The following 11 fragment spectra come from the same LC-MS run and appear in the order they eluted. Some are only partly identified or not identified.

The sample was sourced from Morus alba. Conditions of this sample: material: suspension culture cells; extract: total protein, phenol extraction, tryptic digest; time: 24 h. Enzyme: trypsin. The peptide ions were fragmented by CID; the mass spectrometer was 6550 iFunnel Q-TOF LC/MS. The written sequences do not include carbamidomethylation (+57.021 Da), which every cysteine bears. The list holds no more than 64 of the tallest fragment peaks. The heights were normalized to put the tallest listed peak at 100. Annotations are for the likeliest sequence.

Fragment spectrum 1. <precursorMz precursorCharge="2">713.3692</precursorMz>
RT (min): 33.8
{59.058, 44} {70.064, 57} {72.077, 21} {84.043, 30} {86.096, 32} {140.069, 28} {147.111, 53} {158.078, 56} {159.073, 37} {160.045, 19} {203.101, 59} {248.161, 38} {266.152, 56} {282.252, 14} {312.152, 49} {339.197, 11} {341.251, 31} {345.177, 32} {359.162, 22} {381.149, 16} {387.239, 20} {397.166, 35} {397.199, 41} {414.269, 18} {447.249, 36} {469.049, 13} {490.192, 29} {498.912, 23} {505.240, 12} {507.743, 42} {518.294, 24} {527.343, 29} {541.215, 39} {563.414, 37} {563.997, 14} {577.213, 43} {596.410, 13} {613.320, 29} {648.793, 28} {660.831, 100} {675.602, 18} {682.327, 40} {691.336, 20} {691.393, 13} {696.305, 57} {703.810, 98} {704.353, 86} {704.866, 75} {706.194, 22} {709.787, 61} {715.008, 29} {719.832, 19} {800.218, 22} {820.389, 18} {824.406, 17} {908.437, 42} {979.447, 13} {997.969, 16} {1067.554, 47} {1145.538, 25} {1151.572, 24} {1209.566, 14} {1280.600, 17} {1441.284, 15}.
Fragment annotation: -
What it could be: unknown

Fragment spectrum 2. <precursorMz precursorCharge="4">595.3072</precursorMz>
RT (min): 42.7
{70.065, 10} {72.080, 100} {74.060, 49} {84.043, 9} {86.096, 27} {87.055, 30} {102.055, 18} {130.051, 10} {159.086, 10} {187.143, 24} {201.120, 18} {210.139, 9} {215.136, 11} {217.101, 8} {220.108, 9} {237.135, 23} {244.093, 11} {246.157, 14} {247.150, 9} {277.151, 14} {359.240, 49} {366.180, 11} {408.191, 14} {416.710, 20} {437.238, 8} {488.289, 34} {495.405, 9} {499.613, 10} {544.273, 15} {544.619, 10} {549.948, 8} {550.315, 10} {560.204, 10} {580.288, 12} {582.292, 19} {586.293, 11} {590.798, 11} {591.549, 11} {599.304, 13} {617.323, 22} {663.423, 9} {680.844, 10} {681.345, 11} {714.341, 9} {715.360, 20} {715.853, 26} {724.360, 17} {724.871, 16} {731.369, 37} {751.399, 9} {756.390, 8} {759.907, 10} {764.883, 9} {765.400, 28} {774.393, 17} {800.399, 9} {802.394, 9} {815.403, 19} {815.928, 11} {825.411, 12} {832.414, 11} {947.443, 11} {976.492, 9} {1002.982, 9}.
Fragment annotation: -
What it could be: no peptide assigned

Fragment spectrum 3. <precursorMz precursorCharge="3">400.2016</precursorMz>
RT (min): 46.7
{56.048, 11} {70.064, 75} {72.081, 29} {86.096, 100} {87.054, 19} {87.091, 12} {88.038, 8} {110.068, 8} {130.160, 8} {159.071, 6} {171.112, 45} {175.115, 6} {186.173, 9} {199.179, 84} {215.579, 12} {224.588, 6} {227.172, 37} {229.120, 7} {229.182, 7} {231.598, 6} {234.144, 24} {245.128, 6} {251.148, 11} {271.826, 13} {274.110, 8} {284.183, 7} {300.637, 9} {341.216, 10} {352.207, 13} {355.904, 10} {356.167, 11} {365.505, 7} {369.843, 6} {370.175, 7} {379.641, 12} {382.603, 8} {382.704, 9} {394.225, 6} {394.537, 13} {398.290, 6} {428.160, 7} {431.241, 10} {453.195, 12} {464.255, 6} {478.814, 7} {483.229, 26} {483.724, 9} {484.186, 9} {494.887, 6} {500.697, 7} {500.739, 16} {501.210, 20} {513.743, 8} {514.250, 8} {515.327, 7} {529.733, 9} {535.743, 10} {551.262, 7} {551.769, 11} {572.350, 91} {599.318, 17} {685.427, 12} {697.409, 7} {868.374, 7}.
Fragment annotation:
y2 +SK	234.144
y5 +LHD	599.318
y9(2+)	500.739
y10(2+) +T	551.262
b4	370.175
b5 +M	501.210
b9(2+)	483.229
b5-NH3	484.186
a2	171.112
Imm-P	70.064
Imm-V	72.081
Imm-L/I	86.096
Imm-N	87.054
Imm-D	88.038
What it could be: {"PTGNMVLHDSK": "95%"}
Precursor error: +1.5 ppm | Cleavage: one end was not made by the enzyme

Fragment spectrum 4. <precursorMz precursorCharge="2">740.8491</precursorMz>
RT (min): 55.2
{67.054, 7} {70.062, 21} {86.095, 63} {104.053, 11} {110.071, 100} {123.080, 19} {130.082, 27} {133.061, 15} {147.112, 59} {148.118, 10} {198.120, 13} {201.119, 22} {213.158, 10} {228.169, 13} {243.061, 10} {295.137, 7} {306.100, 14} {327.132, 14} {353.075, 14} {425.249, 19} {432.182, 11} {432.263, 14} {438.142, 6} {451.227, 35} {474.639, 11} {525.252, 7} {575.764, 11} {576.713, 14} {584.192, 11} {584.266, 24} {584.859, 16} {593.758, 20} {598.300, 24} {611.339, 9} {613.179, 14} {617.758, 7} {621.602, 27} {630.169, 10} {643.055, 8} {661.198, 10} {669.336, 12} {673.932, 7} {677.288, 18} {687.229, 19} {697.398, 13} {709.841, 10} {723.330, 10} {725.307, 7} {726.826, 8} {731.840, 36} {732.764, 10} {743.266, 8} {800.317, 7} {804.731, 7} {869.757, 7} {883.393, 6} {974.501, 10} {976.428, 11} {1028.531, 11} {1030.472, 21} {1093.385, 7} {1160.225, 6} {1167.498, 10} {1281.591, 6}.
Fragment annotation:
y1 +K	147.112
y8	883.393
y9 +F	1030.472
y10(2+) +H	584.266
b4	451.227
b5 +F	598.300
b6 +A	669.336
y2-H2O	228.169
y10-NH3(2+)	575.764
parent-H2O(2+)	731.840
int. CGYG	438.142
Imm-L/I	86.095
Imm-H	110.071
What it could be: {"[Formyl]-TALHFACGYGEVK": "35%"}

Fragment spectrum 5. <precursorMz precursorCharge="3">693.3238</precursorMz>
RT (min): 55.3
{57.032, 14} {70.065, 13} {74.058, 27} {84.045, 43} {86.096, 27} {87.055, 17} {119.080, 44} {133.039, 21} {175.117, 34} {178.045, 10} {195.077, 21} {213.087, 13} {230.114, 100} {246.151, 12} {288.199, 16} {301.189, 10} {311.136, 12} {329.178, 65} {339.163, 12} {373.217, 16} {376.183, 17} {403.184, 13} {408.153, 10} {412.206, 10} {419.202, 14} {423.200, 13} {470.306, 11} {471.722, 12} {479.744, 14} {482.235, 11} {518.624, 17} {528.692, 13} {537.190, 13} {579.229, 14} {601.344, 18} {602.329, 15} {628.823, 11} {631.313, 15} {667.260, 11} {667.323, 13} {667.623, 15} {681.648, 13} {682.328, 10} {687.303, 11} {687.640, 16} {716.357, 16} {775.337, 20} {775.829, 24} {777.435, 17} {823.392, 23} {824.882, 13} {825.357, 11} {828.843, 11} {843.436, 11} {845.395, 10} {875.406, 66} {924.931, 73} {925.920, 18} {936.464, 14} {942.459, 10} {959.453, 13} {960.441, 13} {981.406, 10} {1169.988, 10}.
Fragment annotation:
y1 +R	175.117
y4 +VPV	470.306
y5 +M	601.344
y8 +NGA	843.436
y9(2+) +D	479.744
y13(2+)	775.337
y14(2+) +V	824.882
y15(2+) +T	875.406
y16(2+) +V	924.931
b2 +TQ	230.114
b3 +V	329.178
b2-NH3	213.087
a3	301.189
parent-NH3(3+)	687.640
Imm-P	70.065
Imm-Q-NH3	84.045
Imm-N	87.055
What it could be: {"TQVTVEYYNDNGAMVPVR plus a sodium ion in place of a proton (+21.982 Da), site not determined": "90%"}

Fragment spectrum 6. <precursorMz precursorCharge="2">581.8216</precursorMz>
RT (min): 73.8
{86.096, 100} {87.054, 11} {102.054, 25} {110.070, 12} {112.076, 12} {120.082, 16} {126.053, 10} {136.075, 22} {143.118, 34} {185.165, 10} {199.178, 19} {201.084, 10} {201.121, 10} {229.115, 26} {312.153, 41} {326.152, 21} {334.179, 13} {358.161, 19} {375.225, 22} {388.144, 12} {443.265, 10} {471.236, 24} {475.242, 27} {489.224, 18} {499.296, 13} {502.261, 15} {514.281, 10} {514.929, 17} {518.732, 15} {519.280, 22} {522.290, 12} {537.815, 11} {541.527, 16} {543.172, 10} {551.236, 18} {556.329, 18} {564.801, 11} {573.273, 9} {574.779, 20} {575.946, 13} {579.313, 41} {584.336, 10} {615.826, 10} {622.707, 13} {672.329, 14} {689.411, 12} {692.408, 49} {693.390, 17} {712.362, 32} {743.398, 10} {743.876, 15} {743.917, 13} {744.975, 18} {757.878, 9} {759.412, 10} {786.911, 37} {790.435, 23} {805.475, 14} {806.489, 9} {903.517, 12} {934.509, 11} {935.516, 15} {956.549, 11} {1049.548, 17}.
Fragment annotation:
y3 +EVK	375.225
y4 +F	522.290
y5 +G	579.313
y6 +L	692.408
y7 +L	805.475
y8 +E	934.509
y9 +S[Formyl]	1049.548
b2 +LS[Formyl]	229.115
b3 +E	358.161
b4 +L	471.236
b5 +L	584.336
a2	201.121
a5	556.329
Imm-L/I	86.096
Imm-E	102.054
Imm-F	120.082
What it could be: {"LS[Formyl]ELLGFEVK": "60%", "[Formyl]-LSELLGFEVK": "30%"}
The peaks do not settle the modification site.

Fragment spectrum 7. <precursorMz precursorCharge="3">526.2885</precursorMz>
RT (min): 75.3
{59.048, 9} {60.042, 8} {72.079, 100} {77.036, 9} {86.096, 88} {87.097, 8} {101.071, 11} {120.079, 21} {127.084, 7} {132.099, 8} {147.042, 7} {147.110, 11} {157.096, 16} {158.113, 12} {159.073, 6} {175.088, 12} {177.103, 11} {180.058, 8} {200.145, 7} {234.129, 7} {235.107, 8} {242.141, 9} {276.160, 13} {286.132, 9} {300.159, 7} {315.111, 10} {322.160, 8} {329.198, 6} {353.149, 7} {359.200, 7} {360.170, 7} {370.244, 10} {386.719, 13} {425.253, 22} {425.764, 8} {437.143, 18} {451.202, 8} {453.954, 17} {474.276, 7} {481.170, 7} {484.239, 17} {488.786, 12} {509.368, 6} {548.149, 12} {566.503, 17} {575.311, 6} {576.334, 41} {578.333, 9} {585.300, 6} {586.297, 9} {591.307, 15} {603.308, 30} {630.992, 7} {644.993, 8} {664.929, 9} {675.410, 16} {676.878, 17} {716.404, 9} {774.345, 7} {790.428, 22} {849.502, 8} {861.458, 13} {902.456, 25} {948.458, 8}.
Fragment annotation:
y1 +K	147.110
y5	576.334
y6 +V	675.410
y7 +D	790.428
y8 +A	861.458
b1 +[Formyl]-K	157.096
b5	603.308
b6 +L	716.404
b8 +AD	902.456
y3-H2O	370.244
y6-H2O(2+)	329.198
y7-H2O(2+)	386.719
b5-H2O	585.300
b5-NH3	586.297
a5	575.311
Imm-V	72.079
Imm-L/I	86.096
Imm-Q	101.071
Imm-F	120.079
What it could be: {"[Formyl]-KGELFLADVSTQLK": "85%"}
Precursor error: -4.5 ppm

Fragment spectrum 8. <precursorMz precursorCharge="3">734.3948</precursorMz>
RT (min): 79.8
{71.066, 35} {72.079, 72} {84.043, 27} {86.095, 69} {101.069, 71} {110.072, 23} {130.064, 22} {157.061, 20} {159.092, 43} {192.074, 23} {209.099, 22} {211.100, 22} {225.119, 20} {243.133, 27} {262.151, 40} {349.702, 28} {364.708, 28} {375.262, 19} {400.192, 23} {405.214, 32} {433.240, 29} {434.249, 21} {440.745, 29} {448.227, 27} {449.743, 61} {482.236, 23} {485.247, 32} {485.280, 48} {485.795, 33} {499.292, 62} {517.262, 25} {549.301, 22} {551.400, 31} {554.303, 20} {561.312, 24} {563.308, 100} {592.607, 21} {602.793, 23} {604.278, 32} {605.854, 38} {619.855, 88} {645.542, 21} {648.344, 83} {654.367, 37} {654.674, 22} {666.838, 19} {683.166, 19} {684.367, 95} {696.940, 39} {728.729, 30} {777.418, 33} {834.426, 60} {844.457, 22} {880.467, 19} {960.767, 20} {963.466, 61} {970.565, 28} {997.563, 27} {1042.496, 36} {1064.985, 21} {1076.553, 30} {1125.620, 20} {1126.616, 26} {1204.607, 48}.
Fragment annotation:
y3 +W[Oxidation]AR	448.227
y4 +L	561.312
y5 +S	648.344
y6 +W	834.426
y7 +E	963.466
y7(2+)	482.236
y8 +L	1076.553
y9 +Q	1204.607
b2 +AH	209.099
b9(2+)	449.743
b10 +V	997.563
b10(2+)	499.292
b11 +Q	1125.620
b11(2+)	563.308
b12(2+) +L	619.855
b13(2+) +E	684.367
b14(2+) +W	777.418
b9-H2O	880.467
b9-H2O(2+)	440.745
b11-H2O(2+)	554.303
parent-NH3(3+)	728.729
int. LE	243.133
Imm-V	72.079
Imm-E-H2O	84.043
Imm-L/I	86.095
Imm-Q	101.069
Imm-H	110.072
Imm-W	159.092
b11 M+1	1126.616
What it could be: {"AHAVHPITAVQLEWSLW[Oxidation]AR": "60%"}

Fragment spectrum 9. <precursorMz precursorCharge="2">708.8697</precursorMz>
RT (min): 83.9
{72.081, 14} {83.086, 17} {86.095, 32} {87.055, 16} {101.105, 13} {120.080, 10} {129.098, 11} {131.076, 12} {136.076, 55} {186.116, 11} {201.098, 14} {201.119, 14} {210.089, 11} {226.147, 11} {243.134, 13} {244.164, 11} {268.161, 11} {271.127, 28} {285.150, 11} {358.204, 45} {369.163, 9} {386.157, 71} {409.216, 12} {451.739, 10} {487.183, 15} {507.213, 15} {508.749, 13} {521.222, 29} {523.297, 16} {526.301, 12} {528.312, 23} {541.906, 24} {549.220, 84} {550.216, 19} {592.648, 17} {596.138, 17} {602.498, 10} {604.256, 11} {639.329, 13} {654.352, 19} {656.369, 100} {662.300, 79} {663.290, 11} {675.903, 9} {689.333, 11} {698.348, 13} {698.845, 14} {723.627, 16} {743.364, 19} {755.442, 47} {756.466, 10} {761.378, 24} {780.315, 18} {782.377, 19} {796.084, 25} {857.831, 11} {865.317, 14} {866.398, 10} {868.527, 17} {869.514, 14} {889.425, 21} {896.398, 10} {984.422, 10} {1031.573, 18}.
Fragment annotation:
y2 +PK	244.164
y3 +N	358.204
y5 +VA	528.312
y7 +GA	656.369
y8 +V	755.442
y9 +L	868.527
y10 +Y	1031.573
b2 +[Formyl]-EL	271.127
b3 +D	386.157
b4 +Y	549.220
b5 +L	662.300
b6 +V	761.378
b8 +GA	889.425
b6-H2O	743.364
a2	243.134
a4	521.222
Imm-V	72.081
Imm-L/I	86.095
Imm-N	87.055
Imm-Y	136.076
What it could be: {"[Formyl]-ELDYLVGAVANPK": "90%"}
Precursor error: -3.4 ppm

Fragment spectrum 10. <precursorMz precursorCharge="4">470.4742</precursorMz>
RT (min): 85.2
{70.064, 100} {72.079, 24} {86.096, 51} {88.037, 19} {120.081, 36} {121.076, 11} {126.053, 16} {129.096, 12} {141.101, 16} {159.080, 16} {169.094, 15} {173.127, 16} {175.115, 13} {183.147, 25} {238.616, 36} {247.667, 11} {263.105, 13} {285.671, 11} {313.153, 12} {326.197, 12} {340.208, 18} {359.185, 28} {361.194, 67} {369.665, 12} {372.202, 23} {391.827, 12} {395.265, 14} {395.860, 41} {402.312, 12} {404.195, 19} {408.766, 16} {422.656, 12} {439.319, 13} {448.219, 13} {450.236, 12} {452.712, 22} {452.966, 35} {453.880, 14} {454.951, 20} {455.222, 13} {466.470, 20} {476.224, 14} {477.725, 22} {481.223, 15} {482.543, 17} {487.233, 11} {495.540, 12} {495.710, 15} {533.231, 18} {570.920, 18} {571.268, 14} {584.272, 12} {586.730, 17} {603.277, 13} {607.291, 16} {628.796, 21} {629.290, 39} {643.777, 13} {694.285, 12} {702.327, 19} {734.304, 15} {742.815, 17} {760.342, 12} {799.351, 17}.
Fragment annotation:
y2 +WR	361.194
y3 +D	476.224
y3(2+)	238.616
y5(2+) +DF	369.665
y9(2+)	586.730
y11(2+) +TN	694.285
y12(2+) +P	742.815
y13(2+) +L	799.351
y15(4+) +PI	452.712
b2 +AP	169.094
b4 +IL	395.265
y12-NH3(2+)	734.304
a2	141.101
Imm-P	70.064
Imm-L/I	86.096
Imm-F	120.081
y15(4+) M+1	452.966
What it could be: {"APILPTNDLPADFDWR, carrying a calcium ion in place of two protons (+37.947 Da) at an undetermined site": "90%"}

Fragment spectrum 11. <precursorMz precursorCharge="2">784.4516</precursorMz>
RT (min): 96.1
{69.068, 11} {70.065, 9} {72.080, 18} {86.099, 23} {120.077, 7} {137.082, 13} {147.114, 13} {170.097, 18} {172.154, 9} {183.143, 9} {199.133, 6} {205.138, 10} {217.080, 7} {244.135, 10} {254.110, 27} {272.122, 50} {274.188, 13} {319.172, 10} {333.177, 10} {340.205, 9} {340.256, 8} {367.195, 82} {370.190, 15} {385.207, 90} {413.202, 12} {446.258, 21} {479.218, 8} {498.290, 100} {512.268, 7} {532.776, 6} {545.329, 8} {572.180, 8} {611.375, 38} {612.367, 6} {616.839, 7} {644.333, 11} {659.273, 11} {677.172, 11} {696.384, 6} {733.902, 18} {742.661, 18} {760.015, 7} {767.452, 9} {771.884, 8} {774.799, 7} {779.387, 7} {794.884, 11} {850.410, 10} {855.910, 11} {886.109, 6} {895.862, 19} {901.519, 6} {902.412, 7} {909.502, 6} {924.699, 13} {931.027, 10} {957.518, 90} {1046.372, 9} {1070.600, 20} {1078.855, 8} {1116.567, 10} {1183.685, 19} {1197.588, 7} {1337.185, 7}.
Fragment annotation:
y1 +K	147.114
y3 +AD	333.177
y4 +I	446.258
y5 +V	545.329
y9	957.518
y10 +L	1070.600
y11 +L	1183.685
b3 +[Formyl]-GVS	272.122
b4 +I	385.207
b5 +L	498.290
b6 +L	611.375
b3-H2O	254.110
b4-H2O	367.195
int. TD	217.080
int. ILL	340.256
int. PTDV	413.202
int. PTDVV	512.268
Imm-P	70.065
Imm-V	72.080
Imm-L/I	86.099
What it could be: {"[Formyl]-GVSILLPTDVVIADK": "85%"}
Precursor error: +1.1 ppm